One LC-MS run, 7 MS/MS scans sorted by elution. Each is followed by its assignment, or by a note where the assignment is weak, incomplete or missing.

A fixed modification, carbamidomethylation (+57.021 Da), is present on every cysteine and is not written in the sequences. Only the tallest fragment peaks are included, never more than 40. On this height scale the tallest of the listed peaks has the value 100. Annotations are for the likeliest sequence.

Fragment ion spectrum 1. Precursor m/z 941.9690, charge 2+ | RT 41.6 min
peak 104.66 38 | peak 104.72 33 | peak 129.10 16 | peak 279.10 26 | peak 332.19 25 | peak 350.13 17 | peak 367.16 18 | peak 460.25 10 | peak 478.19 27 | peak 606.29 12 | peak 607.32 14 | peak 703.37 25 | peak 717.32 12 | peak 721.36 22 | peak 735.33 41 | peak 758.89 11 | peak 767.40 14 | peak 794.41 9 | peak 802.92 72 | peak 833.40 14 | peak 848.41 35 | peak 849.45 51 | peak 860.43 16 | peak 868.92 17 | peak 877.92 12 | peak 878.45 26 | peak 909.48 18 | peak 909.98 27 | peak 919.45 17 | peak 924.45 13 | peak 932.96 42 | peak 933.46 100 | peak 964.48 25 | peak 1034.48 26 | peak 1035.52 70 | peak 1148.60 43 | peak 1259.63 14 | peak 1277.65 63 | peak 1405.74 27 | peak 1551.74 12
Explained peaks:
332.19  y3
460.25  y4
607.32  y5
721.36  y6
849.45  y7
964.48  y8
1035.52  y9
1148.60  y10
1277.65  y11
1405.74  y12
703.37  y12 2+
767.40  y13 2+
802.92  y14 2+
279.10  b2
350.13  b3
478.19  b4
606.29  b5
735.33  b6
848.41  b7
919.45  b8
1034.48  b9
1551.74  b13
833.40  b14 2+
868.92  b15 2+
129.10  y1-H2O
1259.63  y11-H2O
758.89  y13-NH3 2+
794.41  y14-NH3 2+
717.32  b6-H2O
932.96  precursor-H2O 2+
933.46  precursor-NH3 2+
Leading candidate: YDAQKEIADKNFQNAK (prob. 99%)
Mass error: +0.7 ppm
Observed mass: 1881.923 Da
Order not fixed by the main ion series: Y1-D2

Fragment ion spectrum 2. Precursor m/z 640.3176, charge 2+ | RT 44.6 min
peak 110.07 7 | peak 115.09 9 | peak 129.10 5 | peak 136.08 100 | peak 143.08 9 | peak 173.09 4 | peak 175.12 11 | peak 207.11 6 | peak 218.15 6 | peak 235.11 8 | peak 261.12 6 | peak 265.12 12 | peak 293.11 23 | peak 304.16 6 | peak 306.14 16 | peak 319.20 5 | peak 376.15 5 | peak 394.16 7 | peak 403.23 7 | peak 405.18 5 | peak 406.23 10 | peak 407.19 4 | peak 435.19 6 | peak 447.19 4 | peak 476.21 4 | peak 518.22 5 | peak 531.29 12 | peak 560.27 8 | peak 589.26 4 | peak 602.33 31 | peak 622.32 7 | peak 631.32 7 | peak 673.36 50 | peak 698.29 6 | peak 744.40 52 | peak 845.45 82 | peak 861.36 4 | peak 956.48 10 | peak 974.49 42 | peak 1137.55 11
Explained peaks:
175.12  y1
304.16  y2
403.23  y3
531.29  y4
602.33  y5
673.36  y6
744.40  y7
845.45  y8
974.49  y9
1137.55  y10
143.08  b2
306.14  b3
435.19  b4
956.48  y9-H2O
560.27  y10-H2O 2+
518.22  b5-H2O
589.26  b6-H2O
115.09  a2
407.19  a4
173.09  internal-TA
207.11  internal-AY-CO
235.11  internal-AY
265.12  internal-YE-CO
293.11  internal-YE
376.15  internal-YET-H2O
394.16  internal-YET
136.08  immonium Y
Leading candidate: AAYETAAAQVER (prob. 99%)
Mass error: +0.2 ppm
Observed mass: 1278.621 Da
Order not fixed by the main ion series: none

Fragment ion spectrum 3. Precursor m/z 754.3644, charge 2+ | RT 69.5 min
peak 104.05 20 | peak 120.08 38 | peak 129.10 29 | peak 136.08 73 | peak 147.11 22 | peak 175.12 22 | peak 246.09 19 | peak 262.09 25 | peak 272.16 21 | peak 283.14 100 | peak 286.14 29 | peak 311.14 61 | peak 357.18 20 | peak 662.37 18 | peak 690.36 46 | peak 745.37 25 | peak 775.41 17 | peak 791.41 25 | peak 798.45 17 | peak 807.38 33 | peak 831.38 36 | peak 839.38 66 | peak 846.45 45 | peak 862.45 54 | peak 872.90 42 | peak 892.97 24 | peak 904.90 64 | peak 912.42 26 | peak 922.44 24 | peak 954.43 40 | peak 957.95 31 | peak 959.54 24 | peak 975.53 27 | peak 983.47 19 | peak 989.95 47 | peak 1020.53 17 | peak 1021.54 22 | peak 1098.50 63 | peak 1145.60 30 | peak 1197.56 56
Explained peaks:
175.12  y1
791.41  y7
862.45  y8
975.53  y9
246.09  b2
798.45  y8-CH4SO
104.05  immonium M
Leading candidate: MNTGEIAEGAM[Oxidation]VLR (prob. 50%) / M[Oxidation]NTGEIAEGAMVLR (prob. 35%)
The fragments leave the site open.
Observed mass: 1506.714 Da

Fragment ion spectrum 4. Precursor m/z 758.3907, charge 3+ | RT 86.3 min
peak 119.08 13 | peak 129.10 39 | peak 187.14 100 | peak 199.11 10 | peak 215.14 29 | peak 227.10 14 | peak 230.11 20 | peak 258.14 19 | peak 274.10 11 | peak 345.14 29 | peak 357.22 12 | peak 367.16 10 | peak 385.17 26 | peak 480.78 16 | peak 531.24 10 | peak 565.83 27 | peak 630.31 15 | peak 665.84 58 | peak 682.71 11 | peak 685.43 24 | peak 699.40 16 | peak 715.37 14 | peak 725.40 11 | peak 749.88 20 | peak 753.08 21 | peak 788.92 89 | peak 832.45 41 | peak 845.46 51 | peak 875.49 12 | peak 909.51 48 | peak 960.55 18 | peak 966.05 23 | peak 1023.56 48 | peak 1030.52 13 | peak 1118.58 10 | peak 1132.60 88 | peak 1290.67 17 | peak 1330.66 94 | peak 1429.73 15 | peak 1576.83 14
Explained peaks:
685.43  y6
1330.66  y12
665.84  y12 2+
1429.73  y13
715.37  y13 2+
215.14  b2
129.10  y1-H2O
187.14  a2
258.14  internal-AVS
274.10  internal-SDA
Leading candidate: TLSDAVSAVVPGFDNDPIAEKK (prob. 60%)
Observed mass: 2272.150 Da
Probably mixed in: TQDIKLPSFDGLKSENIITR/3 at m/z 759.08, with b2 230.11, b3 345.14, b6 699.40, y7 832.45, y8 960.55, y14 1576.83

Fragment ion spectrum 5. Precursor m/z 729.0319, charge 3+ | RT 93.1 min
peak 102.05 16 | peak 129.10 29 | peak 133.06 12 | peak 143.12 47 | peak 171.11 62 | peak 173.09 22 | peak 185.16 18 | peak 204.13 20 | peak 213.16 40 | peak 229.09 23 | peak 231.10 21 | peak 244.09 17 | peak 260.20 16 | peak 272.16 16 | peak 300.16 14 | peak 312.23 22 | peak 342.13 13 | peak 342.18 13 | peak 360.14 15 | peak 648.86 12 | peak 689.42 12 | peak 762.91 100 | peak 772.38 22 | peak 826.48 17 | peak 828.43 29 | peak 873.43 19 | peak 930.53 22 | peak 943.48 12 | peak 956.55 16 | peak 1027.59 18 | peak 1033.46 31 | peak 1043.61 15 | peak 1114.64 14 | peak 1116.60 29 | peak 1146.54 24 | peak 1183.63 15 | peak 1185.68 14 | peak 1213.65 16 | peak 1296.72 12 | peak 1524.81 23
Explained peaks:
204.13  y2
689.42  y7
826.48  y8
1183.63  y11
1296.72  y12
648.86  y12 2+
1524.81  y14
762.91  y14 2+
828.43  y15 2+
943.48  y17 2+
171.11  b2
300.16  b3
129.10  y1-H2O
143.12  a2
272.16  a3
231.10  internal-ET
342.13  internal-ETE-H2O
360.14  internal-ETE
102.05  immonium E
Leading candidate: VAETEMPMLEDLHTIGTIGK (prob. 90%)
Mass error: -3.1 ppm
Observed mass: 2184.074 Da
Order not fixed by the main ion series: V1-A2, T4-E5, P7-M8, E10-L12, T14-I18, G19-K20
Probably mixed in: TAVAAIEAAGGSVVKL/2 at m/z 728.92, with b2 173.09, y2 260.20, y10 930.53, y11 1043.61, y12 1114.64, y13 1185.68

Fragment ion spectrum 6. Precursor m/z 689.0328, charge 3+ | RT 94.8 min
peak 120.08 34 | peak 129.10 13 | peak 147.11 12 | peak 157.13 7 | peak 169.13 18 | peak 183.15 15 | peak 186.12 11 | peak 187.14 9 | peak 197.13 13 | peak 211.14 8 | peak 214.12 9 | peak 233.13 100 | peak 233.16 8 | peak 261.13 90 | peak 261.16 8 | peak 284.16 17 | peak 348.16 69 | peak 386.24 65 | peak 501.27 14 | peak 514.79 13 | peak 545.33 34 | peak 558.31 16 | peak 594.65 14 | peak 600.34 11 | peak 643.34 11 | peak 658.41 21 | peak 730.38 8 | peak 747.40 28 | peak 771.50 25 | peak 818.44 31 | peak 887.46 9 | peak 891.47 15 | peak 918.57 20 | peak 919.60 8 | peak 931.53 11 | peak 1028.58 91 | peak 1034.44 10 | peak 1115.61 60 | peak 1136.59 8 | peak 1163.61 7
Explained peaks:
147.11  y1
545.33  y5
658.41  y6
771.50  y7
918.57  y8
1034.44  b11
129.10  y1-H2O
120.08  immonium F
Leading candidate: ASSGTSVSNQDLFILPTISK (prob. 90%)
Mass error: +1.3 ppm
Observed mass: 2064.077 Da
Order not fixed by the main ion series: A1-D11, P16-S19
Probably mixed in: M[Oxidation]ISPLAFVDPAAK/2 at m/z 688.37, with b2 261.13, b3 348.16, y4 386.24, y5 501.27, y6 600.34, y7 747.40, y8 818.44, y9 931.53, y10 1028.58, y11 1115.61

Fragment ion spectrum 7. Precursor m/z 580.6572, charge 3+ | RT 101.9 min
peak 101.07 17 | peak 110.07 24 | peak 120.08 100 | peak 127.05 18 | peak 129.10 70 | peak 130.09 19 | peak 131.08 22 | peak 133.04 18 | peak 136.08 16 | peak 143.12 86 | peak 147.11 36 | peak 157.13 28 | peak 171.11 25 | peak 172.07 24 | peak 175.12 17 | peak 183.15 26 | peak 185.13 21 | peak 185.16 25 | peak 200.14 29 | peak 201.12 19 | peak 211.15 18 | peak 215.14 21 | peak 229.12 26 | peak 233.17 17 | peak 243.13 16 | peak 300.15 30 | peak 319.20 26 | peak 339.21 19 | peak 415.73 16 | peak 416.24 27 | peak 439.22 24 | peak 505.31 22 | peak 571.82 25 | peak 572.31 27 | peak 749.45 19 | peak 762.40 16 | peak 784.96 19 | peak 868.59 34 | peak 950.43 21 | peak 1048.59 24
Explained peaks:
147.11  y1
319.20  y3
868.59  y8
784.96  y14 2+
172.07  b2
129.10  y1-H2O
130.09  y1-NH3
200.14  y2-H2O
201.12  y2-NH3
110.07  immonium H
120.08  immonium F
Leading candidate: GNFDTSHIPLILLTAK (prob. 90%)
Mass error: -6.9 ppm
Observed mass: 1738.950 Da
Order not fixed by the main ion series: G1-N2, F3-I8, P9-L13, T14-A15

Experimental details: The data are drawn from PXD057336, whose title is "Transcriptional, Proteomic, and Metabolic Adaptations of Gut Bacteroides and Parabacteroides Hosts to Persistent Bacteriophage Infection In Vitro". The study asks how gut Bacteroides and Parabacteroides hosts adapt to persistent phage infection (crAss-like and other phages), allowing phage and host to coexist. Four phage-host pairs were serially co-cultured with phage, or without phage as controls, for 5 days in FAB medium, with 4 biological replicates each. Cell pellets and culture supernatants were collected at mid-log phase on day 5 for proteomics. Cleaved with trypsin. Acquisition details: instrument Orbitrap Exploris 480, fragmentation HCD.